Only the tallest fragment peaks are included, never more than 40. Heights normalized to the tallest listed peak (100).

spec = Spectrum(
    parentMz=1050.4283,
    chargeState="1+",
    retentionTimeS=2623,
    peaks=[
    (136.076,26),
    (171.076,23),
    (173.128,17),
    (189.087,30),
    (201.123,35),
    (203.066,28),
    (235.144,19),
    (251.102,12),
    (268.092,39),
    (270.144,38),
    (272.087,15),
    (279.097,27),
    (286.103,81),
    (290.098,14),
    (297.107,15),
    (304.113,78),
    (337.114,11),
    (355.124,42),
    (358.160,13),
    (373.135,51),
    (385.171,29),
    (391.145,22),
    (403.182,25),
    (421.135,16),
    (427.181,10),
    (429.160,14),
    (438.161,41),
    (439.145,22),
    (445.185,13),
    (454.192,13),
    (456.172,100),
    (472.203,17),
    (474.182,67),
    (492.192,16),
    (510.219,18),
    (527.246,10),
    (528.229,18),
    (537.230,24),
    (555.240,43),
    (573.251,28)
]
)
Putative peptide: TSDSTVYDY (firm, 99%)
Formula: C45H63N9O20
Calculated monoisotopic mass: 1049.4189 Da
Explained intensity: 36%
Protein: Cytochrome c oxidase subunit 7A2-like, mitochondrial (COX7A2L, O14548)
Organism: Homo sapiens
Neutral mass: 1049.421 Da
Order not fixed by the main ion series: T1-S2, V6-Y7, D8-Y9
Peaks accounted for: {"imm(Y)": 136.076, "b2": 189.087, "SDS-H2O internal": 272.087, "y2-H2O": 279.097, "SDS internal": 290.098, "y2": 297.107, "b3": 304.113, "b4-H2O": 373.135, "b4": 391.145, "DSTV internal": 403.182, "b5-H2O": 474.182, "b5": 492.192, "b6-H2O": 573.251}

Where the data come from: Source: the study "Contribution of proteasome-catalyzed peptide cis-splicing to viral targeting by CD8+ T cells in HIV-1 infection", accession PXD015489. Species: Homo sapiens. Sample conditions: strain: C8166; material: T cell line cells; treatment: uninfected; extract: HLA class I-bound peptides (W6/32 immunoprecipitation). The samples were not digested with a protease. Instrument used: Orbitrap Fusion Lumos.